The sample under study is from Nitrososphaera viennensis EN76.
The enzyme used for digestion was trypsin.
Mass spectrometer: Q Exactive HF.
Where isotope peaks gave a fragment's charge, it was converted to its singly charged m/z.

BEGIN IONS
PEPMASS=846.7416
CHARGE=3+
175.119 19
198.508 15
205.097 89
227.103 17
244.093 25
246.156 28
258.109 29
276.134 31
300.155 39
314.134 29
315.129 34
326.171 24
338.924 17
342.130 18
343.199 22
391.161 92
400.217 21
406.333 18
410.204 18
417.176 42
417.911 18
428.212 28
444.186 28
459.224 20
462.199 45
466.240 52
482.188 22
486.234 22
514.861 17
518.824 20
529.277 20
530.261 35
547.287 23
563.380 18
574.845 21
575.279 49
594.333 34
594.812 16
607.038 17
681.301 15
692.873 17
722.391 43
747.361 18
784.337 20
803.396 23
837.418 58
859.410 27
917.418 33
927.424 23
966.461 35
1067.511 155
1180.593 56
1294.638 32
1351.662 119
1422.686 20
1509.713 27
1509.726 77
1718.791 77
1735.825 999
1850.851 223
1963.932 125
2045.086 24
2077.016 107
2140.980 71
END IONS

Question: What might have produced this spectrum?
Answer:
  FGADALLDPESAGNLTEDQKGYAR [very high, 99%]

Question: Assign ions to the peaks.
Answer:
mz,ion
175.119,y1
205.097,b2
227.103,internal PE
244.093,internal DQ
246.156,y2
258.109,internal ADA
276.134,b3
300.155,internal DAL
314.134,internal PES
315.129,internal GADA
326.171,internal LDP
342.130,internal DPE
391.161,b4
410.204,y7-H2O++
444.186,b5-H2O
462.199,b5
466.240,y4
547.287,a6
575.279,b6
594.333,y5
722.391,y6
803.396,b8
837.418,y7
859.410,y16-H2O++
917.418,y17-NH3++
966.461,y8
1067.511,y9
1180.593,y10
1294.638,y11
1351.662,y12
1422.686,y13
1509.726,y14
1718.791,y16-NH3
1735.825,y16
1850.851,y17
1963.932,y18
2077.016,y19

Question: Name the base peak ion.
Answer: The signal at m/z 1735.825 is annotated y16: the last 16 residues (PESAGNLTEDQKGYAR), charge 1+.